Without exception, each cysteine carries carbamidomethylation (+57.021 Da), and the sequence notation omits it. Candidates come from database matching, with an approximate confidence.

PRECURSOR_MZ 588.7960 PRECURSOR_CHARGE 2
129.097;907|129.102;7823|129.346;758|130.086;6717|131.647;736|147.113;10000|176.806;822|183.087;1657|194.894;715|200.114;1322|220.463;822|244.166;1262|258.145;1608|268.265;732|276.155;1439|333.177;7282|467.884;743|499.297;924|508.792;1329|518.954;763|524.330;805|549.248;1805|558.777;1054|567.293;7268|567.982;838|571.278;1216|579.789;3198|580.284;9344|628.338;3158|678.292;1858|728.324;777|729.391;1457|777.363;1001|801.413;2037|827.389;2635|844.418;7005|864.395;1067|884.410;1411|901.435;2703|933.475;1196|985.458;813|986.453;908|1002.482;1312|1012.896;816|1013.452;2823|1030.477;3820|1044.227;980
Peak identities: y1-H2O 129.102 | y1-NH3 130.086 | y1 147.113 | b1 200.114 | y2-H2O 258.145 | y2 276.155 | y3 333.177 | b4 499.297 | y5 549.248 | prec-H2O++ 579.789 | prec-NH3++ 580.284 | b5 628.338 | y6 678.292 | b6 729.391 | y7 777.363 | b7-NH3 827.389 | b7 844.418 | y8 864.395 | b8-NH3 884.410 | b8 901.435 | a9 1002.482 | b9-NH3 1013.452 | b9 1030.477
Call: [+43.0058]-RISVETDGEK
Probability correct: 0.90
Competing matches: none close
Theoretical neutral mass: 1175.5782 Da
Intensity explained: 73%
Backbone bonds with an ion: 9 of 9
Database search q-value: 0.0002
Source protein: rRNA 2'-O-methyltransferase fibrillarin (LOC113505088, A0A7E5WRK5)
Stretches of unproven order: none

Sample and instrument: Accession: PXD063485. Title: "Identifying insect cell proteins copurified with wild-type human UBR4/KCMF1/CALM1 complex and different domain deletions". Species: Trichoplusia ni. Sample conditions: strain: High Five cells; material: purified recombinant human UBR4/KCMF1/CALM1 complex with copurified insect proteins; extract: HisTrap affinity and size-exclusion purification. The enzyme used for digestion was trypsin. The fragmentation method was HCD, and the measurements were made on Orbitrap Exploris 480.